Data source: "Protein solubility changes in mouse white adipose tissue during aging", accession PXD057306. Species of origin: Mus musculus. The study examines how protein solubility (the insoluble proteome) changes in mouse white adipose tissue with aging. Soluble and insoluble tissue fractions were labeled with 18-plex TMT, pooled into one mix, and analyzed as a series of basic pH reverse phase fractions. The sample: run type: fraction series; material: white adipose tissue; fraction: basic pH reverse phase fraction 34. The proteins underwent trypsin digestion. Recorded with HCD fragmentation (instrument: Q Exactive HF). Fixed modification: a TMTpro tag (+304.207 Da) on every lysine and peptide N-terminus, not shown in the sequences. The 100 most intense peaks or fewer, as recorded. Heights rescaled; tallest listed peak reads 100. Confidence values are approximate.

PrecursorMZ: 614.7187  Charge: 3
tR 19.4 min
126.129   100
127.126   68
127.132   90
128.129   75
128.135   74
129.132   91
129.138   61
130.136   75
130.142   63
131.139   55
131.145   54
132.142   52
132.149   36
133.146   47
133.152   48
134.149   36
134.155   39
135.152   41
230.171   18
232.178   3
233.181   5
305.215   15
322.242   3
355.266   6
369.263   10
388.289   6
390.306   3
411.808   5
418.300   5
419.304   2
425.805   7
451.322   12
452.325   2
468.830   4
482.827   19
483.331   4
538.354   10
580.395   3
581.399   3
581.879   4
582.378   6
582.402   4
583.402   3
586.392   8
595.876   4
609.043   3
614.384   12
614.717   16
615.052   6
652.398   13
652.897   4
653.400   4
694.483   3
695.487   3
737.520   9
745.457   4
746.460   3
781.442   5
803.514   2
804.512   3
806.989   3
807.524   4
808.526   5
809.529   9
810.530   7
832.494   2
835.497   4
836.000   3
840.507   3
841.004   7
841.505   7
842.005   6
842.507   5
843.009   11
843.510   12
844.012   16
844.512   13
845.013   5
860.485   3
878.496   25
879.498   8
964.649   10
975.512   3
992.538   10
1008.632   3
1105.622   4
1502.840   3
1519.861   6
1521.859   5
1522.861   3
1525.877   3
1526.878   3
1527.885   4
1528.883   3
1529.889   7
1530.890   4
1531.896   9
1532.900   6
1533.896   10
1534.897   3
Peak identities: 451.32 [y1 +K] | 538.35 [y2 +S] | 652.40 [y3 +N] | 781.44 [y4 +E] | 878.50 [y5 +P] | 992.54 [y6 +N] | 1105.62 [y7 +I] | 737.52 [b1 +K] | 369.26 [b1^2] | 425.81 [b2^2 +I] | 964.65 [b3 +N] | 482.83 [b3^2] | 595.88 [b5^2 +PE] | 860.49 [y5-H2O] | 975.51 [y6-NH3] | 609.04 [p-NH3^3] | 614.72 [p^3] | 305.22 [cleaved tag] | 126.13 [reporter ion] | 127.13 [reporter ion] | 127.13 [reporter ion] | 128.13 [reporter ion] | 128.14 [reporter ion] | 129.13 [reporter ion] | 129.14 [reporter ion] | 130.14 [reporter ion] | 130.14 [reporter ion] | 131.14 [reporter ion] | 131.15 [reporter ion] | 132.14 [reporter ion] | 132.15 [reporter ion] | 133.15 [reporter ion] | 133.15 [reporter ion] | 134.15 [reporter ion] | 134.16 [reporter ion] | 135.15 [reporter ion] | 452.33 [y1 iso1] | 483.33 [b3^2 iso1] | 615.05 [p^3 iso1] | 653.40 [y3 iso1] | 879.50 [y5 iso1]
ID: KINPENSK - secure
Molecular formula: C63[13C]21H143N15[15N]6O23; Theoretical neutral mass: 1841.1192 Da; Precursor mass error: +8.2 ppm; Matched intensity: 80%; Protein's organism: Mus musculus; Neutral mass: 1841.134 Da; Stretches of unproven order: none